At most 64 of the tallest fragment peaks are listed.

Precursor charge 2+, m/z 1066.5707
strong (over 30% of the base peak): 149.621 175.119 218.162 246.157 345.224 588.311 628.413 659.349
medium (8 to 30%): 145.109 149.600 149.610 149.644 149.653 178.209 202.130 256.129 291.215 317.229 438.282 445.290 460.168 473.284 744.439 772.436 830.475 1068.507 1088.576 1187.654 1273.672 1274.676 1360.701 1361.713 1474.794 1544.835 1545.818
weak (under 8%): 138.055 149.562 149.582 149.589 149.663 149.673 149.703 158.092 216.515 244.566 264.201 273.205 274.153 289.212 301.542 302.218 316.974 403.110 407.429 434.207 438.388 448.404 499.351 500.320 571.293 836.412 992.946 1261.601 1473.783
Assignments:
145.11	whole tag
158.09	y1-NH3
175.12	y1
218.16	a1
246.16	b1
317.23	a2
345.22	b2
445.29	a3
460.17	QESD internal
473.28	b3
588.31	b4
628.41	y6
659.35	b5
744.44	a6
772.44	b6
830.48	y8
1273.67	y12
1360.70	y13
1473.78	y14
1544.84	y15
Best candidate: [+144.1021]-TVQDALSSVQESDIAVVAR [0.99]
Mods: an iTRAQ 4-plex tag on the N-terminus
Chemical formula: C87[13C]3H154N25[15N]O33
Theoretical neutral mass: 2131.1243 Da
Precursor error: +1.2 ppm
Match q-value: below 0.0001
Protein match: Apolipoprotein C-III (Apoc3, P33622)
Location: 42-60
Measured neutral mass: 2131.127 Da

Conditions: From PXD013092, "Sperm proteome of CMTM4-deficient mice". The material is from Mus musculus. Proteins were subjected to digestion with trypsin. Instrument for these spectra: Q Exactive.